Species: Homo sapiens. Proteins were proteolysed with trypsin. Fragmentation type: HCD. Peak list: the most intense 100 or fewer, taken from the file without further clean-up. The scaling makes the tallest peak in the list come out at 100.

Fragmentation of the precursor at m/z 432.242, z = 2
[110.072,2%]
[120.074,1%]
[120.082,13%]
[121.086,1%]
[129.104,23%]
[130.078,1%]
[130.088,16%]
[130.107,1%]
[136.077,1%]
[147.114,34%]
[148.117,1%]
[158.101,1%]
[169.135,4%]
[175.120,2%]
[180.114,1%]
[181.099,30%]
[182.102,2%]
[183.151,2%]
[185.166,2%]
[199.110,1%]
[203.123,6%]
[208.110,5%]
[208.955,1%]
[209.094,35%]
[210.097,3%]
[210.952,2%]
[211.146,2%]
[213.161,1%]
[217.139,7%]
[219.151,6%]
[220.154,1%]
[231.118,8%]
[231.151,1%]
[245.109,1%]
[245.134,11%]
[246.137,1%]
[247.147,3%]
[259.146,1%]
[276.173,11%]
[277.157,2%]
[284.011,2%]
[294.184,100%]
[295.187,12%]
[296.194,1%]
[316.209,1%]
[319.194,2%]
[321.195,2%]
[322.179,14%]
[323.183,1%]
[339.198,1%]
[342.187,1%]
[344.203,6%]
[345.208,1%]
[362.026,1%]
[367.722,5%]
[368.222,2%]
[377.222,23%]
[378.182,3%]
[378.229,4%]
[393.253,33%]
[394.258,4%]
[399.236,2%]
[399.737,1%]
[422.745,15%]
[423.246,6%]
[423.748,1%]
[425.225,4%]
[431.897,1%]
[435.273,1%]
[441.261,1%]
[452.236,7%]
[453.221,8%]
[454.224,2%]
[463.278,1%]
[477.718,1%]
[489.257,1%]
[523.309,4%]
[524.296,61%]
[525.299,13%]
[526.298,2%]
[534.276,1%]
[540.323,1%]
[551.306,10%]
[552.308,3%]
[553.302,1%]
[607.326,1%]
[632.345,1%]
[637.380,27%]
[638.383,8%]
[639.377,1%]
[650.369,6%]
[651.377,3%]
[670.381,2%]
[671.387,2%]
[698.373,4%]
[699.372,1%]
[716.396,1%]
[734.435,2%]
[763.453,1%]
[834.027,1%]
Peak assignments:
mz,ion
147.11,y1
294.18,y2
393.25,y3
524.30,y4
637.38,y5
319.19,y5 2+
734.44,y6
367.72,y6 2+
129.10,y1-H2O
130.09,y1-NH3
276.17,y2-H2O
277.16,y2-NH3
208.11,b2-H2O
209.09,b2-NH3
321.20,b3-H2O
322.18,b3-NH3
452.24,b4-H2O
453.22,b4-NH3
551.31,b5-H2O
698.37,b6-H2O
422.75,precursor-H2O 2+
183.15,PI-CO internal
203.12,MV-CO internal
211.15,PI internal
217.14,IM-CO internal
219.15,VF-CO internal
231.12,MV internal
245.13,IM internal
247.15,VF internal
342.19,PIM internal
344.20,IMV internal
120.08,imm. F
121.09,imm. F iso1
130.11,y1-H2O iso1
148.12,y1 iso1
210.10,b2-NH3 iso1
220.15,VF-CO internal iso1
246.14,IM internal iso1
295.19,y2 iso1
323.18,b3-NH3 iso1
345.21,IMV internal iso1
368.22,y6 2+ iso1
394.26,y3 iso1
423.25,precursor-H2O 2+ iso1
423.75,precursor-H2O 2+ iso2
454.22,b4-NH3 iso1
525.30,y4 iso1
526.30,y4 iso2
552.31,b5-H2O iso1
638.38,y5 iso1
699.37,b6-H2O iso1
Proposed peptide: QPIMVFK at M+1 (90%)
Molecular formula: C41H67N9O9S
Backbone bonds with an ion: 6 of 6
Protein match: E3 ubiquitin-protein ligase COP1 (COP1, Q8NHY2)
Protein positions: 590-596
Precursor neutral mass: 862.469 Da (M+1 peak)
Stretches of unproven order: none